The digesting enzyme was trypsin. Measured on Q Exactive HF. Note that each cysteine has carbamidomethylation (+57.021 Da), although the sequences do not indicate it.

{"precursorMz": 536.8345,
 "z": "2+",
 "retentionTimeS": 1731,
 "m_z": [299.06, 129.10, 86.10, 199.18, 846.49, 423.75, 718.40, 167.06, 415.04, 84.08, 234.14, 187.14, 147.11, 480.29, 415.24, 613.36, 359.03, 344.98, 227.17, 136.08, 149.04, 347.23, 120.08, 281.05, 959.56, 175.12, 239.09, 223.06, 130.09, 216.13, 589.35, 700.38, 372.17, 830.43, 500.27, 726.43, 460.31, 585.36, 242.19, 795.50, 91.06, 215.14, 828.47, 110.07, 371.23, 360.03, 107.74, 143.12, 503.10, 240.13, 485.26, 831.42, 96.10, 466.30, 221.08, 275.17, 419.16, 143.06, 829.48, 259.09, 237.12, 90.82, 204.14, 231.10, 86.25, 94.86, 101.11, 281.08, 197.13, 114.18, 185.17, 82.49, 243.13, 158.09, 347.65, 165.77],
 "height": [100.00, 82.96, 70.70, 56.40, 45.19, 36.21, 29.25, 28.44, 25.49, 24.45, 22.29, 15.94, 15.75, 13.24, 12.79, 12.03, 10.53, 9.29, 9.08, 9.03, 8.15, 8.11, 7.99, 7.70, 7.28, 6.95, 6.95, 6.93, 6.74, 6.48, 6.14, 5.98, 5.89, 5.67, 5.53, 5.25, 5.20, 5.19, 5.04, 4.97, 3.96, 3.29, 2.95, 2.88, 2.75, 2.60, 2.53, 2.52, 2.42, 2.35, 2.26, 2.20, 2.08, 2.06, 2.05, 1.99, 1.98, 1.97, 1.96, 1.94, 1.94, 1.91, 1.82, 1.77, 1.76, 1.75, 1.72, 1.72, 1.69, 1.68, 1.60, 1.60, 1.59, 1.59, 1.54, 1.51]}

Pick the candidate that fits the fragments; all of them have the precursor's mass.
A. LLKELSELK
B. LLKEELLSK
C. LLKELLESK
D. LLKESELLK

Selected: B, LLKEELLSK.

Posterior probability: 99%
Fragment annotation:
y1	147.11
y2	234.14
y3	347.23
y4	460.31
y5	589.35
y6	718.40
y7	846.49
y7++	423.75
y8	959.56
y8++	480.29
b2	227.17
b5	613.36
b6	726.43
y1-H2O	129.10
y1-NH3	130.09
y2-H2O	216.13
y6-H2O	700.38
y7-H2O	828.47
y7-NH3++	415.24
b4-H2O	466.30
a2	199.18
a5	585.36
EE-CO internal	231.10
LK internal	242.19
EE internal	259.09
LKE internal	371.23
EEL internal	372.17
EELL internal	485.26
K-NH3 immonium	84.08
L/I immonium	86.10
K immonium	101.11